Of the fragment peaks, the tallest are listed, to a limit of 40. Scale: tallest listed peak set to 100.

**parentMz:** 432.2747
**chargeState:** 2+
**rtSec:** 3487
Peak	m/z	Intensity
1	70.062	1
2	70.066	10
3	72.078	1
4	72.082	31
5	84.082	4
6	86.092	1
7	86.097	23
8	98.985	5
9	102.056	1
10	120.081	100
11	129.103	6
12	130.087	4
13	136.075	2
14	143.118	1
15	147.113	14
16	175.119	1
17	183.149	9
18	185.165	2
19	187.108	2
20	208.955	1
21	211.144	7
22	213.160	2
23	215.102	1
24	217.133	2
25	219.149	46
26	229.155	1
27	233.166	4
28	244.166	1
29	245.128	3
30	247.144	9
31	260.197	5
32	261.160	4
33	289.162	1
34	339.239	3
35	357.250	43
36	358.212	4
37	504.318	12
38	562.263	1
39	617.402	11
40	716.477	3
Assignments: 120.08: Imm-F, 219.15: a2+, 357.25: y3+, 72.08: Imm-V, 86.10: Imm-L/I, 147.11: y1+, 504.32: y4+, 617.40: y5+, 70.07: Imm-P, 183.15: internal PL-CO, 247.14: b2+, 211.14: internal PL, 129.10: y1-H2O+, 260.20: y2+, 233.17: internal IF-CO, 130.09: y1-NH3+, 84.08: Imm-K-NH3, 261.16: internal IF, 358.21: internal IFP, 716.48: y6+, 245.13: internal FP, 339.24: y3-H2O+, 217.13: internal FP-CO, 185.17: internal VI-CO, 213.16: internal VI
Call: FVIFPLK - 99%
Modifications: none
Formula: C46H70N8O8
Theoretical neutral mass: 862.5317 Da
Error: +3.7 ppm
Share of listed intensity explained: 94%
Residues the ladder does not order: none

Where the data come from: Digestion enzyme: trypsin. Fragmented by HCD.